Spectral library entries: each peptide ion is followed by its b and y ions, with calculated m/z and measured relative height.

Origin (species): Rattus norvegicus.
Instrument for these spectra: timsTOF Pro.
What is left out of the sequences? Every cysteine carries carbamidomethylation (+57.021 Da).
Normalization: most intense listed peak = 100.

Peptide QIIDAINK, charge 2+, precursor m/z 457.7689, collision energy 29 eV
261.156 55 y2
355.234 17 b3
374.240 48 y3
445.277 49 y4
541.298 13 b5
560.304 100 y5
673.388 87 y6
786.472 21 y7

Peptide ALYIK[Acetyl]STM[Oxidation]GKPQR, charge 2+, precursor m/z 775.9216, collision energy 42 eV
303.178 68 y2
348.192 67 b3
400.230 71 y3
461.276 40 b4
528.325 100 y4
585.347 56 y5
631.381 55 b5
718.413 45 b6
732.382 45 y6
819.461 55 b7
833.430 53 y7
920.462 70 y8
966.496 18 b8
1090.567 52 y9
1151.613 36 b10
1203.651 53 y10

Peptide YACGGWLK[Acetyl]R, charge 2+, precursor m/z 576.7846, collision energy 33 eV
235.108 15 b2
345.224 16 y2
395.138 17 b3
458.309 24 y3
509.181 16 b5
644.388 25 y4
695.261 9 b6
701.409 39 y5
758.431 100 y6
808.345 11 b7
918.461 53 y7
989.499 19 y8

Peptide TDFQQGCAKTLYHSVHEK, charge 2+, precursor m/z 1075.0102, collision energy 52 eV
413.214 15 y3
492.209 92 b4
512.283 15 y4
599.315 100 y5
620.267 63 b5
736.374 36 y6
899.437 66 y7
1036.452 64 b9
1113.569 18 y9
1250.583 10 b11
1529.753 33 y13

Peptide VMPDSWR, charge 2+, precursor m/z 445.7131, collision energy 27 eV
231.116 35 b2
448.230 77 y3
563.257 11 y4
660.310 100 y5
791.350 13 y6

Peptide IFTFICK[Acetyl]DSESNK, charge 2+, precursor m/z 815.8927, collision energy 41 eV
261.156 100 y2
261.160 48 b2
348.188 91 y3
362.207 97 b3
477.230 67 y4
509.276 51 b4
564.262 69 y5
622.360 84 b5
679.289 77 y6
782.391 53 b6
849.395 61 y7
1009.425 97 y8
1122.510 74 y9
1269.578 29 y10
1370.626 61 y11
1370.630 43 b11

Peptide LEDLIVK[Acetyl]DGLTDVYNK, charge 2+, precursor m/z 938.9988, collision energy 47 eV
243.134 23 b2
261.156 20 y2
358.161 61 b3
424.219 47 y3
471.245 100 b4
523.287 11 y4
584.329 37 b5
638.314 16 y5
683.397 36 b6
739.362 18 y6
852.446 13 y7
853.503 25 b7
909.468 26 y8
968.530 9 b8
1024.495 31 y9
1025.551 7 b9
1138.635 5 b10
1194.600 26 y10
1239.683 5 b11
1293.668 31 y11
1354.710 10 b12
1406.753 13 y12
1453.778 8 b13
1519.837 7 y13
1634.864 5 y14

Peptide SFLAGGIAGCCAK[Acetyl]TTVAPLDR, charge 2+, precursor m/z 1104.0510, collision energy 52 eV
348.192 56 b3
403.230 72 y3
419.229 60 b4
500.283 94 y4
533.272 25 b6
571.320 100 y5
646.356 39 b7
670.388 74 y6
717.393 63 b8
771.436 53 y7
872.484 51 y8
1042.589 19 y9
1113.626 42 y10
1165.513 24 b12
1273.657 47 y11
1335.618 51 b13
1436.666 56 b14
1490.709 48 y13
1561.746 25 y14

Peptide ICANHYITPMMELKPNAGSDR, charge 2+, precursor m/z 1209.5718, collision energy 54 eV
596.261 96 b5
716.332 74 y7
759.324 34 b6
872.408 66 b7
973.456 43 b8
1086.554 100 y10
1546.735 53 y14

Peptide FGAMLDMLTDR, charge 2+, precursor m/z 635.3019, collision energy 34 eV
276.134 97 b3
391.194 32 y3
504.278 23 y4
635.286 59 b6
635.318 69 y5
750.345 75 y6
863.429 100 y7
994.470 39 y8
1065.507 62 y9
1122.528 44 y10

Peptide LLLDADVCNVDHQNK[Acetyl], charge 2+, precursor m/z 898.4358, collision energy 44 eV
303.166 43 y2
340.259 67 b3
431.225 54 y3
455.286 61 b4
526.324 17 b5
568.284 66 y4
641.350 63 b6
683.311 61 y5
740.419 100 b7
782.379 53 y6
896.422 19 y7
900.450 40 b8
1014.492 16 b9
1056.453 47 y8
1113.561 48 b10
1155.521 49 y9
1270.548 21 y10
1341.585 18 y11
1456.612 65 y12
1493.705 28 b13

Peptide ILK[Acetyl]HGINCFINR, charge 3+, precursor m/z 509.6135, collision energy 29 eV
275.161 24 y4^2
289.162 14 y2
296.184 8 b5^2
352.726 40 b6^2
397.281 19 b3
402.246 82 y3
409.748 52 b7^2
489.763 8 b8^2
534.340 27 b4
549.314 100 y4
563.297 26 b9^2
565.780 24 y9^2
591.361 26 b5
650.833 76 y10^2
704.445 29 b6
707.375 97 y11^2
709.345 38 y5
818.488 29 b7
823.388 71 y6
936.472 6 y7
978.519 20 b8
993.493 55 y8
1125.587 10 b9
1130.552 16 y9

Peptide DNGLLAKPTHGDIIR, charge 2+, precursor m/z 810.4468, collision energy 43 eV
288.203 39 y2
400.183 26 b4
401.287 28 y3
513.267 44 b5
573.336 32 y5
584.304 50 b6
811.442 100 y7
908.495 76 y8
910.499 27 b9
1036.590 27 y9
1047.558 18 b10
1104.580 22 b11
1107.627 26 y10
1220.711 30 y11

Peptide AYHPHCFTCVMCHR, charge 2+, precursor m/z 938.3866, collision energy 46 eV
372.167 100 b3
606.278 38 b5
702.317 48 y5
766.309 58 b6
1014.425 47 b8
1110.464 61 y8
1273.524 9 b10
1407.554 60 y10
1504.606 65 y11